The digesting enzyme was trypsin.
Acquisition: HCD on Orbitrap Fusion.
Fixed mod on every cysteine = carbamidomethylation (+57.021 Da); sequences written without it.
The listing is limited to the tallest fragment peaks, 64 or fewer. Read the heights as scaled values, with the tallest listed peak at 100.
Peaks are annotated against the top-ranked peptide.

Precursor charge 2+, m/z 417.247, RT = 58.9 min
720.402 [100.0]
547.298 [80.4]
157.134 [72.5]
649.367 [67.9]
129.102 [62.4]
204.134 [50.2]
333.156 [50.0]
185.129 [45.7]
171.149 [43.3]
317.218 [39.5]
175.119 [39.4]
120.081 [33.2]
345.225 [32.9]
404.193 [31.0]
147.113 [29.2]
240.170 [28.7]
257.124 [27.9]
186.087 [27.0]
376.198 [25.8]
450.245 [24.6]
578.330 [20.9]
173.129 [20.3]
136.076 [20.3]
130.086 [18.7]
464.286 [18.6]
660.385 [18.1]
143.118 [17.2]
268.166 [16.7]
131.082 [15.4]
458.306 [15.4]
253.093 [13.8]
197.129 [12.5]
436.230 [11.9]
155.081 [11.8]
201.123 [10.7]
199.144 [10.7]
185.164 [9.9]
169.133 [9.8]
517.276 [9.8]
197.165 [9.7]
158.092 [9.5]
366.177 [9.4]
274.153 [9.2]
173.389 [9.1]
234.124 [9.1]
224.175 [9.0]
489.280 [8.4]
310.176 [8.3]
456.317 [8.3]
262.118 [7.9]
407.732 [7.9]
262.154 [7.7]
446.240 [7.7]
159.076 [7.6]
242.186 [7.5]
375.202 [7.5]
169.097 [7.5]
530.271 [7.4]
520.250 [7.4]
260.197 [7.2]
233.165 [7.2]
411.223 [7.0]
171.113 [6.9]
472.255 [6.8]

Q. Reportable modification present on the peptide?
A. No modifications to list.

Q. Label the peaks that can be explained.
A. y1 147.113; y2 204.134; y3 317.218; y4 464.286; y5 578.330; y6 649.367; y7 720.402; b2 185.129; b5 517.276; y1-H2O 129.102; y1-NH3 130.086; a2 157.134; a5 489.280; int. AAN 257.124; int. ANF 333.156; int. NFL 375.202; int. AANF 404.193; int. ANFL 446.240; F immonium 120.081

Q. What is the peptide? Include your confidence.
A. IAANFLGK (confidence 99%)